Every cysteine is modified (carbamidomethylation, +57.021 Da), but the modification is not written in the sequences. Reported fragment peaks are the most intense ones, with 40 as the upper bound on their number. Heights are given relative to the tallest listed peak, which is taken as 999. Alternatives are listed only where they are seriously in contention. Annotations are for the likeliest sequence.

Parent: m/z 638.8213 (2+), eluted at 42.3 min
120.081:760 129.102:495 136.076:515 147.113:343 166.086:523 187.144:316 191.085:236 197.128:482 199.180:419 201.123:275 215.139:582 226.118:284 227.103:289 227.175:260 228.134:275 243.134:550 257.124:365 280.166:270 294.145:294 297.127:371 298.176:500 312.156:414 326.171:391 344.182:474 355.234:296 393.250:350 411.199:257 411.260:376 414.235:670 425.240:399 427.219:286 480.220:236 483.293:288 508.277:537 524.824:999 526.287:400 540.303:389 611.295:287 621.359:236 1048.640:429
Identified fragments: 166.086 (y1) | 297.127 (y2) | 227.175 (b2) | 355.234 (b3) | 483.293 (b4) | 199.180 (a2) | 120.081 (imm(F))
Suggested sequence: LIQQPQNASMF (85%)
Modifications: none
Mass error: -0.1 ppm
Taxon: Homo sapiens
Precursor neutral mass: 1275.628 Da
Termini: one end was not made by the enzyme
Residues the ladder does not order: P5-S9

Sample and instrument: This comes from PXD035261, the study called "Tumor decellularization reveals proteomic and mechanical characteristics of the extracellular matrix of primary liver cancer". The sample comes from Homo sapiens. Protease for the digest: trypsin. Instrument = Orbitrap Fusion Lumos; fragmentation = HCD.